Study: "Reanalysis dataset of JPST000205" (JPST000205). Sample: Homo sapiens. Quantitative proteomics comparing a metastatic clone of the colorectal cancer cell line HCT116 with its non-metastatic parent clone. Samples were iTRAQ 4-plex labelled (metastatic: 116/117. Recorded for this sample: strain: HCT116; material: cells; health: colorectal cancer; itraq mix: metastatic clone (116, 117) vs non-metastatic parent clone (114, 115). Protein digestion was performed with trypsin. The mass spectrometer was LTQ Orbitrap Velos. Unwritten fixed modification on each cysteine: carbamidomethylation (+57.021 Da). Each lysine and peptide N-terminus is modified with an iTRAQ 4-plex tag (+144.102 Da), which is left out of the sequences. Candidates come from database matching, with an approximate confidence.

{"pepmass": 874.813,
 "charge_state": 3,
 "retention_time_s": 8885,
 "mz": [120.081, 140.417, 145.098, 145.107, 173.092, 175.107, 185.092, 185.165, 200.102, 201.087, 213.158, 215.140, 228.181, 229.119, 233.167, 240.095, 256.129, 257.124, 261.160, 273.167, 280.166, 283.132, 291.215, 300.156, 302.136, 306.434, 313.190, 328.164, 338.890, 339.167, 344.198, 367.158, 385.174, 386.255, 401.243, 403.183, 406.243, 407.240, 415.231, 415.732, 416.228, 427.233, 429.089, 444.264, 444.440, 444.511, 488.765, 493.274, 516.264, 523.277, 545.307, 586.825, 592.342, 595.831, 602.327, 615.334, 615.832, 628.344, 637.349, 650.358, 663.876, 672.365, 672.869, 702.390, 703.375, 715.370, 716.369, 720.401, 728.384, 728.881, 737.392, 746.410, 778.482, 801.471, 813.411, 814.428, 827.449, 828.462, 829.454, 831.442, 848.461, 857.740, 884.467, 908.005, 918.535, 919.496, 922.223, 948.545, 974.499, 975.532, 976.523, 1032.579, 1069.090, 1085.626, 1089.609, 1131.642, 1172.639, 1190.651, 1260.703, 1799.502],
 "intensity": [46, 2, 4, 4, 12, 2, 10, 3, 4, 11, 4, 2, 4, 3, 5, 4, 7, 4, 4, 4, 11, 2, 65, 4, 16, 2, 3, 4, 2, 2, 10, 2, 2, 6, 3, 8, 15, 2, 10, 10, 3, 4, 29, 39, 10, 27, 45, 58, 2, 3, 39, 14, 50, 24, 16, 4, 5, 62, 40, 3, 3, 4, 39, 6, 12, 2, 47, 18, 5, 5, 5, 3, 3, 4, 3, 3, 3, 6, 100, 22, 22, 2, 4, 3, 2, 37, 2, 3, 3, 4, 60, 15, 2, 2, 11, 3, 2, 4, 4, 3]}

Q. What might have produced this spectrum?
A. QITDNIFLTTAEVIAQQVSDK
Conf.: 0.99
Alternative assignments: nothing close

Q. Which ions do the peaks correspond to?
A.
F immonium 120.081
internal TA-28 145.098
internal TA 173.092
internal VI-28 185.165
internal AQ 200.102
internal AE 201.087
internal VI 213.158
internal IT 215.140
internal EV 229.119
internal QQ 257.124
internal IF 261.160
b1 273.167
y1 291.215
internal AEV 300.156
internal TAE 302.136
internal AQQ 328.164
b2 386.255
internal TTAE 403.183
y2 406.243
y6-18^2 415.732
internal AQQV 427.233
y3 493.274
y4 592.342
b4 602.327
y5-18 702.390
y5-17 703.375
b5 716.369
y5 720.401
b6 829.454
y6 848.461
y7 919.496
b7 976.523
y8 1032.579
b8 1089.609
y9 1131.642
b9-18 1172.639
b9 1190.651
y10 1260.703

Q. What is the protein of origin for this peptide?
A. NADP-dependent malic enzyme (ME1, P48163), residues 472 to 492.

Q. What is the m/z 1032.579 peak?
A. m/z 1032.579 is assigned as y8, that is, the last 8 residues (IAQQVSDK), charge 1+.

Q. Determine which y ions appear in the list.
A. y1, y2, y3, y4, y5, y6, y7, y8, y9 and y10.